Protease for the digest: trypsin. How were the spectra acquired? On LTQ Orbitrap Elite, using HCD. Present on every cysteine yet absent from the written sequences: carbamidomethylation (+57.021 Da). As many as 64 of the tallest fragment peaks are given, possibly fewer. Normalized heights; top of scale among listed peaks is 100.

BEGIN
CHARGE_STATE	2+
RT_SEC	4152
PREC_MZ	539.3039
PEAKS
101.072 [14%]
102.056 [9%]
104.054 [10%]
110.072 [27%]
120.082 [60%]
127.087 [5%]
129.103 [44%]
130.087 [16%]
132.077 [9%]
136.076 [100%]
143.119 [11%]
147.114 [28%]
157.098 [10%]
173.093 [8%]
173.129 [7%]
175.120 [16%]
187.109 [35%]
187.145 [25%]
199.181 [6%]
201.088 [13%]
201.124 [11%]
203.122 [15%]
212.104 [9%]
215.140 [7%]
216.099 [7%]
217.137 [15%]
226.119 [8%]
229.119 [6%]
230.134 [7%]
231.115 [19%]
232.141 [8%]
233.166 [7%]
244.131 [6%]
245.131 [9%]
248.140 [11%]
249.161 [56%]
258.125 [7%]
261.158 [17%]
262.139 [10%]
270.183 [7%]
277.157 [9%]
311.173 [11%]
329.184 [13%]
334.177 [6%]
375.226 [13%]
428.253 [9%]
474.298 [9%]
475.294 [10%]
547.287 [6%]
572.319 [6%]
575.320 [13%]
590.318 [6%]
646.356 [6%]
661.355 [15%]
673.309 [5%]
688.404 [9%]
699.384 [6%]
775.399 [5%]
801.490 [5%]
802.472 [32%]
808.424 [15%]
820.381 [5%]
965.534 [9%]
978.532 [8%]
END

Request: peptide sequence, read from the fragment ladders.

The precursor appears at m/z 539.3039 with charge 2+; its neutral mass is 1076.593 Da.

y ladder, read from the C-terminal end, beginning with water plus a proton (19.018):
y1 147.114: +128.096 = K
y? 475.294: +328.180 = a gap (residues unknown)
y? 590.318: +115.024 = D
y? 661.355: +71.037 = A
y? 808.424: +147.069 = F
y? 978.532: +170.108 = a gap consistent with A + V, or G + L/I
Whole peptide (MH+) minus the last y ion: 99.07 = V

b series (read from the N-terminus; start 1.007, a proton):
b? 157.098: +156.091 = a gap consistent with R, or G + V
b? 270.183: +113.085 = L/I

b 157.098 plus y 978.532 differs from the neutral mass plus two protons by 57.02 = G

Sequence with mass gaps: VGLFAD[328.180]K. Leu and Ile weigh the same, so both are written L.

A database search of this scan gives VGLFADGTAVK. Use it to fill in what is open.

328.180 Da is GTAV, whose residues add up to 328.175.
Peptide mass: 1076.587 Da (calculated).

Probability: 0.99
Fragment annotation:
120.082: imm. F
129.103: a2
130.087: y1-NH3
147.114: y1
157.098: b2
270.183: b3
329.184: internal-GTAV
475.294: y5
590.318: y6
661.355: y7
808.424: y8
978.532: y10
Probable second peptide in the scan: LYGATVVLDK (2+, m/z 539.81): y2 262.139, b2 277.157, b3 334.177, y3 375.226, y4 474.298, y8 802.472, y9 965.534